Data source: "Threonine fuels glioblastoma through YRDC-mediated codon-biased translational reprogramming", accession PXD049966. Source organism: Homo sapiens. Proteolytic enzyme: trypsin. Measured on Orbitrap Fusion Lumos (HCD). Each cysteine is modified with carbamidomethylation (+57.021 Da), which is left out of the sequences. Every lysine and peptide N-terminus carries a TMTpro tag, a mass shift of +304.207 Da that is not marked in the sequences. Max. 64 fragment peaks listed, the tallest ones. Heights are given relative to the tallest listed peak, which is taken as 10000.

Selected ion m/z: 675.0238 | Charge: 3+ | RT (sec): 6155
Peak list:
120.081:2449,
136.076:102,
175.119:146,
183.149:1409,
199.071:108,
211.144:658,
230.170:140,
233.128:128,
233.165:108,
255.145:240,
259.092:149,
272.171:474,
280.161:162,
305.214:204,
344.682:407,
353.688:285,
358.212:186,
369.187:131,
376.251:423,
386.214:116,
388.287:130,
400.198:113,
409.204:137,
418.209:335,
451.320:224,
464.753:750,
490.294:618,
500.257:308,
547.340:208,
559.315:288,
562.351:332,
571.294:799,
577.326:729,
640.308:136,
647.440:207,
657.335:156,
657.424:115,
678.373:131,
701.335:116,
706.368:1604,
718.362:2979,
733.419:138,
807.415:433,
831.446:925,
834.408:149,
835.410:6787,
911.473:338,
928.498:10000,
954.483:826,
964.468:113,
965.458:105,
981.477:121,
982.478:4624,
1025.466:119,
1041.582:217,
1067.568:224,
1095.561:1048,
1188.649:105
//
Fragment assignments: 175.119 y1+, 272.171 y2+, 386.214 y3+, 500.257 y4+, 571.294 y5+, 718.362 y6+, 831.446 y7+, 928.498 y8+, 464.753 y8++, 1041.582 y9+, 1188.649 y10+, 376.251 b1+, 490.294 b2+, 577.326 b3+, 706.368 b4+, 835.410 b5+, 982.478 b6+, 1095.561 b7+, 255.145 y2-NH3+, 369.187 y3-NH3+, 701.335 y6-NH3+, 911.473 y8-NH3+, 559.315 b3-H2O+, 964.468 b6-H2O+, 965.458 b6-NH3+, 678.373 a4+, 807.415 a5+, 954.483 a6+, 1067.568 a7+, 183.149 internal IP-CO, 211.144 internal IP, 259.092 internal EE, 358.212 internal FIP, 657.335 internal PIFANN, 120.081 Imm-F, 305.214 tag ion
Matches:
#1 ANSEEFIPIFANNPR, 0.99
PTMs: only the fixed ones
Molecular formula: C85[13C]7H140N22[15N]2O27
Precursor error: +0.0 ppm
Share of listed intensity explained: 91%
Cleavages seen: 14 of 14
Protein match: Vacuolar protein sorting-associated protein 11 homolog (VPS11, Q9H270)
Location: 588-602
Order not shown by the fragments: none